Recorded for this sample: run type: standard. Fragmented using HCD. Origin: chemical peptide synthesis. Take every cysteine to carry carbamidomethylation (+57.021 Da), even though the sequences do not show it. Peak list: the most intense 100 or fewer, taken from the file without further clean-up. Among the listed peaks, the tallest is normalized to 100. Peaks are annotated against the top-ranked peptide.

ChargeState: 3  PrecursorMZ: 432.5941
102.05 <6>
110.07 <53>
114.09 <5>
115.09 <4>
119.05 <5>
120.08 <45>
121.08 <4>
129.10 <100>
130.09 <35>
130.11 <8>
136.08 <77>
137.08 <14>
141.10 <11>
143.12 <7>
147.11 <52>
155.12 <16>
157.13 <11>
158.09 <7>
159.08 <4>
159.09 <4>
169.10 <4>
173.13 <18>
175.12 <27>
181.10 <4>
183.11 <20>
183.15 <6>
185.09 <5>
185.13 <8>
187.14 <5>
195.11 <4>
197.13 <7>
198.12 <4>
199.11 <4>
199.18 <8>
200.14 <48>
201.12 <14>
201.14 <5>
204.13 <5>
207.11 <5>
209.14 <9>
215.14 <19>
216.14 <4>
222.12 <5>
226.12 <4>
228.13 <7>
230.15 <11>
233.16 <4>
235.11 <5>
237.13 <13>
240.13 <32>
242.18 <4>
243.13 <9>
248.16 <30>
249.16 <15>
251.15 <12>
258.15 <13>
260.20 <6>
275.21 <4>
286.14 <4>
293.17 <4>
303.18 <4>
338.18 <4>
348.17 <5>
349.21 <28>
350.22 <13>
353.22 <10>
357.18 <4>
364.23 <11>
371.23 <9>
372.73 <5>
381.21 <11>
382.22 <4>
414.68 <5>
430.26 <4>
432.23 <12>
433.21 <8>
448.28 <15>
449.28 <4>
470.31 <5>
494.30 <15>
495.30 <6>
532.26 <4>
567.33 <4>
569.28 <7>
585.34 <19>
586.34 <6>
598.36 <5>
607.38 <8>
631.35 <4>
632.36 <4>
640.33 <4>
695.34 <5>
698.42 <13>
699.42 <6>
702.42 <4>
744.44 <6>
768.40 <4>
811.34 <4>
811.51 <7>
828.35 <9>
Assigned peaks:
| m/z | ion |
|---|---|
| 129.10 | y(1)-18 |
| 110.07 | imm. H |
| 147.11 | y(1) |
| 200.14 | a(2) |
| 130.09 | y(1)-17 |
| 248.16 | y(2) |
| 349.21 | y(3) |
| 585.34 | y(5) |
| 448.28 | y(4) |
| 698.42 | y(6) |
| 350.22 | IHV internal |
| 230.15 | y(2)-18 |
| 364.23 | IIH internal |
| 353.22 | IEK-18 internal |
| 371.23 | IEK internal |
| 130.11 | y(1)-18 13C |
| 228.13 | b(2) |
| 811.51 | y(7) |
| 586.34 | y(5) 13C |
| 102.05 | imm. E |
| 699.42 | y(6) 13C |
| 201.14 | a(2) 13C |
| 598.36 | b(5) |
| 470.31 | y(8)^2+ |
| 293.17 | y(5)^2+ |
| 338.18 | HVT internal |
| 357.18 | b(3) |
| 567.33 | y(5)-18 |
| 430.26 | y(4)-18 |
Potential peptides:
1. NIEKIIHVTTK 0.99
Neutral mass: 1294.760 Da